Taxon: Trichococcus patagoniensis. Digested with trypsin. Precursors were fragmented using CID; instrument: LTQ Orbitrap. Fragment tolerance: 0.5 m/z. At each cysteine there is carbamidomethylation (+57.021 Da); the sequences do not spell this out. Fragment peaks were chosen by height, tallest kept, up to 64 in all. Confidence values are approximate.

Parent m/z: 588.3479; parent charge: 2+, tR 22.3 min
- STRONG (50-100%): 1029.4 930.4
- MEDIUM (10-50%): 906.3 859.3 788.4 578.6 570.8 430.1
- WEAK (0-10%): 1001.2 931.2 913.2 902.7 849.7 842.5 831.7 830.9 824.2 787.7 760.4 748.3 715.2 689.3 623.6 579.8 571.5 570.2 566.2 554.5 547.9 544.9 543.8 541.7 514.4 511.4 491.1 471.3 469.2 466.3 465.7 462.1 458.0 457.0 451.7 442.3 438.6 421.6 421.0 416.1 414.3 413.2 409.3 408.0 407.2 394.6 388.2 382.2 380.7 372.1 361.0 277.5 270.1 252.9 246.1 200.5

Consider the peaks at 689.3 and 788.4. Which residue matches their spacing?
The observed gap, 99.1, agrees with the residue mass of valine (V), 99.1.

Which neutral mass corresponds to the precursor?
1174.681 Da [(m/z − 1.00728) × 2].

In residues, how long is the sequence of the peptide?
Its length is 11 residues.

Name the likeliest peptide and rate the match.
LRGTFNVAAVK
Estimated confidence: secure
Other candidates: -

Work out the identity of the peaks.
246.1 y_2 | 388.2 y_4 | 748.3 y_7 | 906.3 y_9 | 270.1 b_2 | 689.3 b_6 | 788.4 b_7 | 859.3 b_8 | 430.1 b_8(2+) | 930.4 b_9 | 1029.4 b_10 | 252.9 b_2-NH3 | 931.2 b_9 M+1

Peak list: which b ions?
b2, b6, b7, b8, b9 and b10.

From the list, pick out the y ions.
y2, y4, y7 and y9.

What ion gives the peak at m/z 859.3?
The m/z 859.3 peak is b_8, meaning the first 8 residues (LRGTFNVA), charge 1+.

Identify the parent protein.
Chaperonin GroEL (groEL, A0A2T5I8C0), residues 265 to 275.